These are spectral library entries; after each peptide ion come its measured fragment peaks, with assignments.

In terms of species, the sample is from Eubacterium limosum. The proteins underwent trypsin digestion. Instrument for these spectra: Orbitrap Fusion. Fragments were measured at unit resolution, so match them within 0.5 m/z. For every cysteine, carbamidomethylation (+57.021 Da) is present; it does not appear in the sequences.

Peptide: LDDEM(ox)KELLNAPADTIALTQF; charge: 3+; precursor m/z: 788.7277
395.27 <9%> [y3]
552.32 <23%> [b9++]
561.07 <10%>
579.31 <11%> [y5]
601.14 <12%>
609.25 <26%> [b10++]
619.68 <10%>
631.31 <10%>
636.79 <15%>
644.94 <54%> [b11++]
645.70 <16%>
657.40 <34%>
683.27 <8%>
685.35 <60%>
686.20 <10%>
687.95 <10%>
691.22 <35%>
718.35 <11%>
724.16 <11%>
728.33 <8%>
735.62 <9%>
747.07 <14%>
753.61 <100%>
754.51 <13%>
762.64 <10%>
763.52 <21%>
768.73 <10%>
771.07 <23%>
771.74 <9%>
773.42 <8%>
777.41 <36%> [b14-H2O++]
778.46 <9%>
779.29 <18%>
780.20 <83%>
836.80 <10%> [b15++]
845.18 <13%>
868.54 <13%>
884.82 <8%>
893.53 <18%> [b16++]
913.04 <10%>
929.15 <29%> [b17++]
929.88 <11%>
976.98 <33%>
979.80 <8%>
985.61 <70%> [b18++]
986.45 <35%>
987.16 <10%>
990.51 <26%> [b8]
993.58 <9%>
1000.96 <8%>
1027.27 <9%>
1036.20 <41%> [b19++]
1036.99 <8%>
1058.52 <16%>
1059.54 <9%>
1076.63 <33%> [y10]
1077.50 <9%> [y10 isotope]
1091.31 <22%>
1092.22 <19%>
1100.10 <94%> [b20++]
1101.10 <45%>
1147.50 <11%> [y11]
1148.39 <10%> [y11 isotope]
1374.50 <9%>
How sure: confident

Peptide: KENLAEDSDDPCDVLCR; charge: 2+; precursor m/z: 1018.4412
309.13 <1%>
335.22 <4%> [y2]
357.10 <1%>
448.14 <2%> [y3]
450.38 <1%>
468.29 <3%> [b4-NH3]
538.91 <1%>
547.24 <15%> [y4]
548.23 <2%> [y4 isotope]
654.16 <2%>
662.44 <2%>
800.31 <19%> [b7]
801.19 <3%> [b7 isotope]
802.30 <2%>
848.70 <1%>
864.09 <2%>
919.34 <100%> [y7]
920.37 <34%> [y7 isotope]
921.46 <6%>
948.43 <3%>
952.35 <1%>
966.57 <2%>
973.22 <4%>
984.49 <3%> [b9-H2O]
989.38 <2%>
1000.68 <4%>
1001.73 <3%>
1002.48 <16%> [b9]
1003.42 <5%> [b9 isotope]
1009.78 <7%>
1010.74 <2%>
1034.43 <13%> [y8]
1035.28 <3%> [y8 isotope]
1099.48 <6%> [b10-H2O]
1100.27 <2%>
1101.37 <2%>
1117.38 <60%> [b10]
1118.34 <22%> [b10 isotope]
1119.12 <2%>
1133.50 <3%>
1149.54 <3%> [y9]
1156.03 <2%>
1207.49 <2%>
1220.45 <2%>
1236.34 <23%> [y10]
1237.47 <8%> [y10 isotope]
1238.39 <2%>
1320.26 <1%>
1334.38 <1%>
1351.59 <12%> [y11]
1352.51 <5%> [y11 isotope]
1398.20 <1%>
1462.43 <2%> [y12-H2O]
1480.53 <10%> [y12]
1481.63 <2%> [y12 isotope]
1489.55 <14%> [b13]
1490.49 <5%> [b13 isotope]
1534.36 <2%>
1551.46 <6%> [y13]
1552.54 <7%> [y13 isotope]
1589.50 <2%>
1778.51 <1%>
1779.47 <2%>
1862.64 <2%>
How sure: confident

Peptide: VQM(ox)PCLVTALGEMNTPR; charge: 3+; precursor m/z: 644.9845
228.13 <5%> [b2]
272.15 <19%> [y2]
373.25 <13%> [y3]
375.15 <10%> [b3]
459.34 <5%> [y8++]
470.20 <6%> [y4-NH3]
487.31 <12%> [y4]
499.94 <51%> [b9-H2O++]
500.86 <12%>
508.90 <25%> [b9++]
555.26 <8%>
559.60 <7%>
565.42 <65%> [b10++]
566.41 <8%>
571.29 <6%>
587.03 <12%>
592.90 <48%>
593.95 <31%>
594.76 <5%>
601.26 <6%> [y5-NH3]
604.94 <18%>
605.86 <5%>
609.87 <19%>
615.36 <10%>
617.63 <5%>
618.52 <100%> [y5]
619.35 <16%> [y5 isotope]
624.78 <6%>
627.23 <5%>
632.94 <5%>
633.99 <7%>
639.09 <48%> [precursor-H2O+++]
658.47 <16%> [b12++]
664.39 <5%>
717.38 <5%>
723.96 <9%> [b13++]
730.40 <6%> [y6-NH3]
739.89 <8%>
745.41 <8%> [b6]
747.25 <15%> [y6]
748.25 <6%> [y6 isotope]
762.33 <8%>
771.12 <18%>
771.99 <14%>
780.95 <8%> [b14++]
782.29 <17%>
783.01 <9%>
786.36 <10%> [y7-H2O]
787.32 <17%> [y7-NH3]
788.32 <9%> [y7-NH3 isotope]
804.31 <42%> [y7]
805.39 <17%> [y7 isotope]
806.44 <5%>
831.56 <64%> [b15++]
832.46 <24%>
844.47 <34%> [b7]
845.41 <21%> [b7 isotope]
846.34 <5%>
915.49 <8%>
917.44 <5%>
1016.41 <13%> [b9]
1017.39 <12%>
1028.61 <5%>
1129.61 <5%> [b10]
How sure: confident

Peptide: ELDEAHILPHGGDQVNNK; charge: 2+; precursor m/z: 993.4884
602.35 <19%> [y5]
603.15 <5%> [y5 isotope]
679.42 <6%>
695.22 <17%> [b6]
715.13 <7%> [y13++]
750.53 <11%> [y14++]
780.30 <9%> [a7]
790.34 <10%> [b7-H2O]
797.14 <10%>
800.16 <5%>
805.60 <9%>
808.41 <45%> [b7]
809.41 <10%> [b7 isotope]
814.96 <35%> [y15++]
830.00 <5%>
831.19 <21%> [y8]
863.65 <5%>
872.47 <6%> [y16++]
885.77 <6%>
889.35 <8%>
899.81 <5%>
903.50 <21%> [b8-H2O]
904.36 <10%> [b8-H2O isotope]
911.27 <5%>
912.17 <9%>
920.71 <26%>
921.56 <59%> [b8]
922.38 <22%> [b8 isotope]
923.72 <5%>
929.52 <7%>
940.68 <28%>
941.48 <9%>
944.27 <19%>
945.00 <5%>
949.47 <5%>
953.22 <6%>
954.42 <7%>
957.92 <5%>
967.06 <7%>
968.44 <14%> [y9]
969.21 <8%>
975.78 <38%>
976.45 <29%>
984.34 <53%> [precursor-H2O++]
985.02 <72%>
1047.47 <10%> [y10-H2O]
1048.55 <10%>
1050.01 <7%>
1065.42 <100%> [y10]
1066.48 <32%> [y10 isotope]
1155.59 <5%> [b10]
1156.43 <5%>
1178.47 <40%> [y11]
1179.51 <22%> [y11 isotope]
1187.60 <5%>
1291.62 <13%> [y12]
1292.48 <8%> [y12 isotope]
1320.65 <9%>
1321.57 <6%>
1366.51 <10%> [b13-H2O]
1384.67 <11%> [b13]
1385.65 <16%>
1428.75 <5%> [y13]
1429.69 <6%> [y13 isotope]
How sure: confident